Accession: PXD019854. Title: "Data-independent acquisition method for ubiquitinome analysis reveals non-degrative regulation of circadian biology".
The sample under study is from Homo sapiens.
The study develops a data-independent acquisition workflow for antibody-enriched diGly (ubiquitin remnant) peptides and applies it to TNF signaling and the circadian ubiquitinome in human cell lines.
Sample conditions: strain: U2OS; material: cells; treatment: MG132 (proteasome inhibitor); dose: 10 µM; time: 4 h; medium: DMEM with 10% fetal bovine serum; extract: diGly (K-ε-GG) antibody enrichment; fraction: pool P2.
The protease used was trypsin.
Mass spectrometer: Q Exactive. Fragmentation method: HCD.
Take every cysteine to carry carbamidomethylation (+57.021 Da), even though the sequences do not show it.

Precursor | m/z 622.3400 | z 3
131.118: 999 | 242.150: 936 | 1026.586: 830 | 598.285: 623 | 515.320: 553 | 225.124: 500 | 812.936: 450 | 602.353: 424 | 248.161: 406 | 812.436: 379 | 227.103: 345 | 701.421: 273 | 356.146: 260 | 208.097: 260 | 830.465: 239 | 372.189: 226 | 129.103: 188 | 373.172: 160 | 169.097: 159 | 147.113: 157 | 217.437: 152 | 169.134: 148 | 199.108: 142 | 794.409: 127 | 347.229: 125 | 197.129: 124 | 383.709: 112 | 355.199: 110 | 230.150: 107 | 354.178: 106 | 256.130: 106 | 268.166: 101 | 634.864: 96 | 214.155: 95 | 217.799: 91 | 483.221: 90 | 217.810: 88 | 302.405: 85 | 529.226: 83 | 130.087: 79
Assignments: 147.11 (y1 +K); 248.16 (y2 +T); 347.23 (y3 +V); 515.32 (y5 +PA); 602.35 (y6 +S); 701.42 (y7 +V); 830.47 (y8 +E); 1026.59 (y10 +PV); 634.86 (y11(2+) +K(gg)); 812.44 (y14(2+) +PEE); 242.15 (b2 +IQ); 129.10 (y1-H2O); 130.09 (y1-NH3); 230.15 (y2-H2O); 225.12 (b2-NH3); 214.16 (a2); 169.10 (internal-PA); 169.13 (internal-PV-CO); 197.13 (internal-PV); 199.11 (internal-PE-CO); 227.10 (internal-PE); 256.13 (internal-SPA); 268.17 (internal-PAV); 354.18 (internal-EK(gg)-H2O); 355.20 (internal-VSPA); 356.15 (internal-PEE); 372.19 (internal-EK(gg)); 598.29 (internal-PEEK(gg)); 794.41 (internal-PEEK(gg)PV); 812.94 (y14(2+) isotope)
Putative peptide: IQPEEK(gg)PVEVSPAVTK, confident
Elemental formula: C82H137N21O28 | Matched intensity: 80% | Bond coverage: 10 of 15 | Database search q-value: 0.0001 | Protein match: Spartin (SPART, Q8N0X7) | Species: Homo sapiens | Order taken from the database: I1-Q2, P3-E5, P7-V8, P12-A13